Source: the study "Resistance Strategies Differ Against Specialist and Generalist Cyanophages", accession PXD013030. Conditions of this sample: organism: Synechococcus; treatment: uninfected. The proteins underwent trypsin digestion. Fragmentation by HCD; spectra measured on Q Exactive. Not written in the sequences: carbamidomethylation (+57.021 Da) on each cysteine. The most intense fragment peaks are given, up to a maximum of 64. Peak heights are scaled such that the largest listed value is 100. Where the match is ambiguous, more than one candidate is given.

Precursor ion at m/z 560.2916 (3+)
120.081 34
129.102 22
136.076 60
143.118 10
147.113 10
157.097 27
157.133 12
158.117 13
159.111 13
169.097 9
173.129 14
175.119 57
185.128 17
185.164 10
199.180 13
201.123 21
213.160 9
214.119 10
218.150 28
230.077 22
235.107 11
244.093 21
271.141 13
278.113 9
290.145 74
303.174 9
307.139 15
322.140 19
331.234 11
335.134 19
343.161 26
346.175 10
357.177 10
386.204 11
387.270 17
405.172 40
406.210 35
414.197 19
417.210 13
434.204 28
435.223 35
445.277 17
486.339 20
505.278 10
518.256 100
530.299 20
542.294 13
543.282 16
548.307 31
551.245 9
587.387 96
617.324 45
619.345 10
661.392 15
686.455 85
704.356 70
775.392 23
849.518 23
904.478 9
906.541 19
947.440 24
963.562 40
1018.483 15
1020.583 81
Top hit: ISYALLAGDASVLDDR
Estimated probability: 99%
Modifications: none
Calculated monoisotopic mass: 1677.8574 Da
Mass error: -2.6 ppm
Share of listed intensity explained: 48%
Cleavages seen: 12 of 15
Precursor neutral mass: 1677.853 Da
Specificity: one end was not made by the enzyme
Assignments: y4 = 518.256; y2 = 290.145; y6 = 704.356; imm Y = 136.076; y1 = 175.119; y5 = 617.324; y3 = 405.172; b4 = 435.223; b5 = 548.307; y9 = 947.440; y7 = 775.392; internal AGD = 244.093; b2 = 201.123; b5-H2O = 530.299; internal SYA = 322.140; internal AL = 185.128; b6 = 661.392; y10 = 1018.483; a2 = 173.129; b4-H2O = 417.210; internal AL-CO = 157.133; internal YA = 235.107; internal LAGD = 357.177; internal VL-CO = 185.164; b3-H2O = 346.175; b9 = 904.478; internal VL = 213.160